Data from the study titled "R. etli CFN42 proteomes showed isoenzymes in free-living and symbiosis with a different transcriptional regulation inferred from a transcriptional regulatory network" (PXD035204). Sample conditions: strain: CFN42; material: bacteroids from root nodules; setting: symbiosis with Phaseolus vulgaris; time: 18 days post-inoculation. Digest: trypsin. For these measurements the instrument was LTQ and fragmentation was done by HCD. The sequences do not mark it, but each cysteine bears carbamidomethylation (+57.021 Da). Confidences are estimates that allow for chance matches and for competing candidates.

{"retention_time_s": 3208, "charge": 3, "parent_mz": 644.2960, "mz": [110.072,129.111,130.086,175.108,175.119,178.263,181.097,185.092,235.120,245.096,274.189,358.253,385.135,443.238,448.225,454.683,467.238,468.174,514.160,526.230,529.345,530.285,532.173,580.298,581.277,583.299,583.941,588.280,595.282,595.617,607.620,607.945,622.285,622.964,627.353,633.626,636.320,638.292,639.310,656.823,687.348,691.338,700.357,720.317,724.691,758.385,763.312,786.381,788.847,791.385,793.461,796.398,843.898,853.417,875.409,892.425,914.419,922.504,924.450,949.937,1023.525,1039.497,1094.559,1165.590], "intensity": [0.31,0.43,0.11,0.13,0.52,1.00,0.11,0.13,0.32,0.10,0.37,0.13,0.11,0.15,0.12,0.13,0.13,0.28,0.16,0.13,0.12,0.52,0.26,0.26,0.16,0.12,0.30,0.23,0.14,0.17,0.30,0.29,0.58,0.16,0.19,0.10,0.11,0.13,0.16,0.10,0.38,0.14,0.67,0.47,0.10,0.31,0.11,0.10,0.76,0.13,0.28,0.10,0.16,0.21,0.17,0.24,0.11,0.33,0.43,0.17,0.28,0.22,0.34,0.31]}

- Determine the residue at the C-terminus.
  That is arginine (R).

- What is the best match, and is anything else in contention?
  {"M[Oxidation]PN[Deamidated]GDPHAAVACLHNGPR": "99%"}

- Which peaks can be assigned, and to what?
  175.119 y1, 443.238 y4, 580.298 y5, 853.417 y7, 924.450 y8, 1023.525 y9, 1094.559 y10, 1165.590 y11, 583.299 y11++, 700.357 y13++, 786.381 y15++, 843.898 y16++, 892.425 y17++, 595.282 y17+++, 245.096 b2, 532.173 b5, 454.683 b9++, 181.097 b2-CH4SO, 468.174 b5-CH4SO, 514.160 b5-H2O, 622.964 precursor-CH4SO+++, 638.292 precursor-H2O+++, 385.135 int(PN[Deamidated]GD), 110.072 immonium H, 595.617 y17+++ 13C